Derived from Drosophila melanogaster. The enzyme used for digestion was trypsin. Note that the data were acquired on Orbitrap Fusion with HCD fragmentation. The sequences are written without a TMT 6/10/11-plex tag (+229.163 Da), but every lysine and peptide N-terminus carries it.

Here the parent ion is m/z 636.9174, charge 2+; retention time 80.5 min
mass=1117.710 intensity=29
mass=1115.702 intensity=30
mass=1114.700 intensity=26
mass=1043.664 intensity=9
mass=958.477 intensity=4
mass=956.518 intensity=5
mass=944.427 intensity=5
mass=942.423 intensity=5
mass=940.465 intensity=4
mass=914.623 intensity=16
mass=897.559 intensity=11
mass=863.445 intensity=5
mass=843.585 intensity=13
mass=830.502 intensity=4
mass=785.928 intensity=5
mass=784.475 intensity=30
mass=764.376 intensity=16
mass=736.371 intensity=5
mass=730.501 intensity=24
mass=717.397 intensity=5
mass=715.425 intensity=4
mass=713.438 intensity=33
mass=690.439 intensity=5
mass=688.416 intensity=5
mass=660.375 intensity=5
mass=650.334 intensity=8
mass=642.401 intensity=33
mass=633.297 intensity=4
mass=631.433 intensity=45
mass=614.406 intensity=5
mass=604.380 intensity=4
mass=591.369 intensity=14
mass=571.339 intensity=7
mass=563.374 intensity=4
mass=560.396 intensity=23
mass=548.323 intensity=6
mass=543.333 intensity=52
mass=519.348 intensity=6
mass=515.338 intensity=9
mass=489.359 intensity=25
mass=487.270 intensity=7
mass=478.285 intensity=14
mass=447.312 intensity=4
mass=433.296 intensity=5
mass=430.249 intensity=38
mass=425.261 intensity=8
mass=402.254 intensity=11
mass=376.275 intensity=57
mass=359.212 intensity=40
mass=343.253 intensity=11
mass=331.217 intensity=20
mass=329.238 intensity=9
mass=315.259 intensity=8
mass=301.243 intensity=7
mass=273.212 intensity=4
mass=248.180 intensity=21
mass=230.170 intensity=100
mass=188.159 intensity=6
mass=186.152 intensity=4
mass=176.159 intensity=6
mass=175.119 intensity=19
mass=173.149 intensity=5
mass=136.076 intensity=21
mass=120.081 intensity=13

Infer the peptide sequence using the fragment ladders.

The precursor m/z of 636.9174 at charge 2+ translates to a neutral mass of 1271.820 Da.

y-ion ladder, read starting at the C-terminus, from H2O plus a proton (19.018):
y1 376.275: +357.257 = K(+229.16)
y2 489.359: +113.084 = L/I
y3 560.396: +71.037 = A
y4 631.433: +71.037 = A
y5 730.501: +99.068 = V
y6 843.585: +113.084 = L/I
y7 914.623: +71.038 = A
Subtracting the last y ion from MH+: 358.20 = E with the terminal +229.16

In the b series, reading runs from the N-terminus and begins at a proton (1.007):
b1 359.212: +358.205 = E with the terminal +229.16
b2 430.249: +71.037 = A
b3 543.333: +113.084 = L/I
b4 642.401: +99.068 = V
b5 713.438: +71.037 = A
b6 784.475: +71.037 = A
b7 897.559: +113.084 = L/I
From the final b ion to the whole peptide (MH+ minus water): 357.26 = K(+229.16)

matched_peptide = EALVAALK; calculated_mass = 1271.822 Da. Telling L from I takes more than these masses.

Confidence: high, 99%
Explained peaks: whole tag (230.17); a1 (331.22); b1 (359.21); y1 (376.28); a2 (402.25); b2 (430.25); y2 (489.36); a3 (515.34); b3 (543.33); y3 (560.40); y4-NH3 (614.41); y4 (631.43); b4 (642.40); b5 (713.44); y5 (730.50); b6 (784.48); y6 (843.59); b7 (897.56); y7 (914.62)